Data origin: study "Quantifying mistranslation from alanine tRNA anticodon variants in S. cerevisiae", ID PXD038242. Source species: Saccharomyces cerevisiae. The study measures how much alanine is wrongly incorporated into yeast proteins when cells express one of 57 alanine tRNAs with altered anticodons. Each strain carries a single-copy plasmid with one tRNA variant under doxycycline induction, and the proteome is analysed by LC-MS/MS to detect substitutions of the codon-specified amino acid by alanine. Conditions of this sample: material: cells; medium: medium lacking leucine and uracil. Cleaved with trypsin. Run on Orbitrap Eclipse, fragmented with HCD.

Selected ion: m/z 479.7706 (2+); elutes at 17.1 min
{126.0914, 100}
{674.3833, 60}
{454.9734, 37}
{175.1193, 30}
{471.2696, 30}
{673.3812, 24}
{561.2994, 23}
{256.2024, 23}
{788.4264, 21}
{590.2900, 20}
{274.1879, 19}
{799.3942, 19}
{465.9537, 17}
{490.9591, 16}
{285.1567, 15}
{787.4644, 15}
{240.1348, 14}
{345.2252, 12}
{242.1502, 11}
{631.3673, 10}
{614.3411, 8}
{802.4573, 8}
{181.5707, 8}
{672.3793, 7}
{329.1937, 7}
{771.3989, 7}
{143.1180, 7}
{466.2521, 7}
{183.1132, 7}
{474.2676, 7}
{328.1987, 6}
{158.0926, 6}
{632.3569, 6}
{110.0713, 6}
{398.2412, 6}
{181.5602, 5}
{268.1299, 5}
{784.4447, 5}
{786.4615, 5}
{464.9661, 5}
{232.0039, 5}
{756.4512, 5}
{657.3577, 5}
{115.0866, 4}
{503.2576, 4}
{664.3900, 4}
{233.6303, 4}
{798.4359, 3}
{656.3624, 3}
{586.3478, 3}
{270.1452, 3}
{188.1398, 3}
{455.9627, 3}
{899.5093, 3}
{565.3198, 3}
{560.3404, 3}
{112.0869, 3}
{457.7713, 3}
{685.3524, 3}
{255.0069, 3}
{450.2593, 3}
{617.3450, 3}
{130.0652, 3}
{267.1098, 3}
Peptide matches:
- K[Acetyl]NLSEK[Acetyl]R [0.90]
Elemental formula: C40H71N13O14; Calculated monoisotopic mass: 957.5243 Da; Precursor mass error: +2.4 ppm; Intensity explained: 43%; Bond coverage: 6 of 6; Organism: Saccharomyces cerevisiae; Precursor neutral mass: 957.527 Da; Residues the ladder does not order: none
Fragment ions: {"y1 +R": 175.1193, "y2 +K[Acetyl]": 345.2252, "y3 +E": 474.2676, "y4 +S": 561.2994, "y5 +L": 674.3833, "y6 +N": 788.4264, "b2 +K[Acetyl]N": 285.1567, "b3 +L": 398.2412, "y1-17": 158.0926, "y2-17": 328.1987, "y5-17": 657.3577, "y6-17": 771.3989, "b2-17": 268.1299, "a1": 143.1180, "imm(R-17)": 112.0869, "imm(K(ac)-17)": 126.0914}